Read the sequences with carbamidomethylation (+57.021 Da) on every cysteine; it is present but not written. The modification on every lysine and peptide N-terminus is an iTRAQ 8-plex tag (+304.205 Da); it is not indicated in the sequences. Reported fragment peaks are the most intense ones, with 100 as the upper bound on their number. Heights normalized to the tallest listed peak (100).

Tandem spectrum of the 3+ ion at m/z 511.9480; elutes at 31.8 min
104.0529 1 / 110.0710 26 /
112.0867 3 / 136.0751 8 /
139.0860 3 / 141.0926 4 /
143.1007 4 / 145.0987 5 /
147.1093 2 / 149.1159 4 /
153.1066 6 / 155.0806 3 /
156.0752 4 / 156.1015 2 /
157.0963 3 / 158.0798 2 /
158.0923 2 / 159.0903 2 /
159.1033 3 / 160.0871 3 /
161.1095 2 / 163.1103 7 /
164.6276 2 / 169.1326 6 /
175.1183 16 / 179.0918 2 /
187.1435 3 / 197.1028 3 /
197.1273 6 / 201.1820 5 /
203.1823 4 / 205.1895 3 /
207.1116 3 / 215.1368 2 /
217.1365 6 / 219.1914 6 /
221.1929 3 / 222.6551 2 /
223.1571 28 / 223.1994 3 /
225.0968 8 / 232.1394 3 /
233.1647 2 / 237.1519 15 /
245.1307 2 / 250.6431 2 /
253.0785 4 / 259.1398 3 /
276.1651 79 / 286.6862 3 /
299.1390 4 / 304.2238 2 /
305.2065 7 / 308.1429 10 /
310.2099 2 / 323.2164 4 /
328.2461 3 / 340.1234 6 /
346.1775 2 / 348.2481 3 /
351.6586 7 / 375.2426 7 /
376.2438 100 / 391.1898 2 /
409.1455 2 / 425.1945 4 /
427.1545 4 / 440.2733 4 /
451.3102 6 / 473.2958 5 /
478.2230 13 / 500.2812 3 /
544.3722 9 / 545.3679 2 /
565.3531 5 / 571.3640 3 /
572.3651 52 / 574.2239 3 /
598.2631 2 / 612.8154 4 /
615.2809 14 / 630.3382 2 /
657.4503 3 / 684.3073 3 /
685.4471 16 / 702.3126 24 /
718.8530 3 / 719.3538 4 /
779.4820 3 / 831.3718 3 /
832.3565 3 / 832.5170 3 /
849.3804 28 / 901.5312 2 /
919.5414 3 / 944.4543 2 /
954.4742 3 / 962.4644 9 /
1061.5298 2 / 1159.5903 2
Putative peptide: APVIFSHSDTR
Conf.: near certain, 99%
Alternatives: none
Calculated monoisotopic mass: 1532.8254 Da
Precursor error: -2.1 ppm
Explained intensity: 67%
Cleavages seen: 10 of 10
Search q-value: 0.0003
Protein match: Dipeptidase (C7M84_020850, A0A3R7P503)
Protein positions: 272-282
Taxon: Penaeus vannamei
Identified fragments: y1 175.1183 | y2 276.1651 | y3 391.1898 | y4 478.2230 | y5 615.2809 | y5²⁺ 308.1429 | y6 702.3126 | y6²⁺ 351.6586 | y7 849.3804 | y7²⁺ 425.1945 | y8 962.4644 | y9 1061.5298 | b1 376.2438 | b2 473.2958 | b3 572.3651 | b4 685.4471 | b5 832.5170 | b6 919.5414 | y1-NH3 158.0923 | y2-NH3 259.1398 | y5-NH3 598.2631 | y5-H2O²⁺ 299.1390 | y6-H2O 684.3073 | y7-H2O 831.3718 | y7-NH3 832.3565 | y8-H2O 944.4543 | b6-H2O 901.5312 | a1 348.2481 | a3 544.3722 | a4 657.4503 | int PV-CO 169.1326 | int SH-CO 197.1028 | int PV 197.1273 | int SH 225.0968 | int PVI 310.2099 | int HSD 340.1234 | int SHSD 427.1545 | immonium H 110.0710 | immonium R-NH3 112.0867

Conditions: This one is from Penaeus vannamei. Sample conditions: material: hepatopancreas; treatment: white spot syndrome virus infection; time: 12 h post infection. Protease used: trypsin. The instrument used was Q Exactive HF.